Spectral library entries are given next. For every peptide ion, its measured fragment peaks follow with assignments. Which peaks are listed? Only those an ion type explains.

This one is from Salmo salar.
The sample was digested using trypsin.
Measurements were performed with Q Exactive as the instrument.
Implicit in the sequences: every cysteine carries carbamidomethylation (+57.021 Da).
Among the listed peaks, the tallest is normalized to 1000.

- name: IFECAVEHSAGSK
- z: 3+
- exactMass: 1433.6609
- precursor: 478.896
m/z (Th)|Height|annotation
233.165|1000|a2
291.167|185|y3
331.144|149|int CAV
343.107|352|int ECA-18
361.118|149|int ECA
362.205|276|y4
437.150|173|int FEC
449.236|580|y5
523.242|314|y10^2
578.757|212|y11-18^2
586.295|649|y6
697.325|492|y7-18
715.337|601|y7
814.407|523|y8
885.441|440|y9
1045.470|270|y10
$$$$
Assignment confidence: 99%

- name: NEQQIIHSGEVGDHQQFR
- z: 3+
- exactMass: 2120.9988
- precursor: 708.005
m/z (Th)|Height|annotation
175.119|234|y1
216.097|342|a2
225.098|249|int HS
244.092|321|b2
251.149|286|int IH
257.123|153|int QQ
322.186|80|y2
358.184|342|y5^2
372.151|331|b3
411.159|172|int HSGE
444.212|72|y7^2
450.246|319|y3
493.741|180|y8^2
500.210|167|b4
578.304|354|y4
586.769|129|y10^2
613.289|71|b5
630.289|397|y11^2
689.816|419|y12-18^2
698.818|901|y12^2
715.361|1000|y5
746.355|62|y13-18^2
746.860|65|y13-18^2+i
755.364|372|y13^2
811.900|147|y14^2
830.392|77|y6
866.924|188|y15-18^2
867.433|312|y15-18^2+i
887.410|632|y7
931.457|198|y16-17^2
986.484|420|y8
1115.523|74|y9
1155.507|83|y10-17
1172.538|344|y10
1241.566|54|y11-18
1242.579|56|y11-18+i
1259.573|734|y11
1396.629|320|y12
$$$$
Assignment confidence: 99%

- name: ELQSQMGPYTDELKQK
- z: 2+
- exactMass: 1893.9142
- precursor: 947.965
m/z (Th)|Height|annotation
215.139|473|a2
225.123|198|b2-18
258.145|229|y2-17
275.171|99|y2
353.182|636|b3-18
371.190|116|b3
403.262|151|y3
440.213|208|b4-18
516.347|157|y4
568.272|115|b5-18
645.390|121|y5
861.456|207|y7
1121.582|454|y9
1178.601|1000|y10
1309.650|609|y11
1524.743|226|y13
$$$$
Assignment confidence: 99%

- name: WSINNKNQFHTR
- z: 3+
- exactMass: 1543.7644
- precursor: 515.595
m/z (Th)|Height|annotation
159.091|1000|W immonium
175.119|477|y1
274.117|87|b2
276.166|244|y2
387.197|76|b3
413.226|402|y3
560.292|335|y4
571.278|135|y9-17^2
579.790|149|y9^2
580.294|155|y9^2+i
688.351|354|y5
784.382|75|y6-18
785.367|146|y6-17
802.394|671|y6
930.492|153|y7
1044.529|81|y8
1141.549|76|y9-17
1158.568|109|y9
$$$$
Assignment confidence: 99%